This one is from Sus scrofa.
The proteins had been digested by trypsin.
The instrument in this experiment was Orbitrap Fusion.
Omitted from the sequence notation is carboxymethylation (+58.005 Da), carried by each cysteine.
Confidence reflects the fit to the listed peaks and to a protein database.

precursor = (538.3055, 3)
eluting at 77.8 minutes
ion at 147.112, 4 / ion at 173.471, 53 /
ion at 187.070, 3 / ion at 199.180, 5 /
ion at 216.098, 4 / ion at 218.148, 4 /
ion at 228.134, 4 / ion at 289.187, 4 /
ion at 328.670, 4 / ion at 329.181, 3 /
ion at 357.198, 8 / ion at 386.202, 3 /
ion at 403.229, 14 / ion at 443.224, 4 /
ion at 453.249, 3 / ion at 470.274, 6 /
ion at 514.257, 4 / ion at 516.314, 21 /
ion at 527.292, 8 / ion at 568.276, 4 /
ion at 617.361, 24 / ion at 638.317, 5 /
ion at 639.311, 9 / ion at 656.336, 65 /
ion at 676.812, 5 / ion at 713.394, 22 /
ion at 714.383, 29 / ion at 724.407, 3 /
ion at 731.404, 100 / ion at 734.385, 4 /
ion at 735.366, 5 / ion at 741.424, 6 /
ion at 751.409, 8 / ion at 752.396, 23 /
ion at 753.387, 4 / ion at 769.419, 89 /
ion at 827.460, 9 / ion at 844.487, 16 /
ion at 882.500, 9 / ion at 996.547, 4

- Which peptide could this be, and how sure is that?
  - KNNLGELINTLNAAK (prob. 99%)

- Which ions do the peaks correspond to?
  147.112 y1; 187.070 GE internal; 216.098 NT internal; 218.148 y2; 228.134 NL internal; 289.187 y3; 328.670 b6^2; 329.181 INT internal; 357.198 y7-H2O^2; 386.202 y4-NH3; 403.229 y4; 443.224 NTLN internal; 453.249 b4-NH3; 470.274 b4; 516.314 y5; 527.292 b5; 617.361 y6; 639.311 b6-NH3; 656.336 b6; 713.394 y7-H2O; 714.383 y7-NH3; 731.404 y7; 741.424 a7; 751.409 b7-H2O; 752.396 b7-NH3; 769.419 b7; 827.460 y8-NH3; 844.487 y8; 882.500 b8; 996.547 b9

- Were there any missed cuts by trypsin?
  1, located after K1.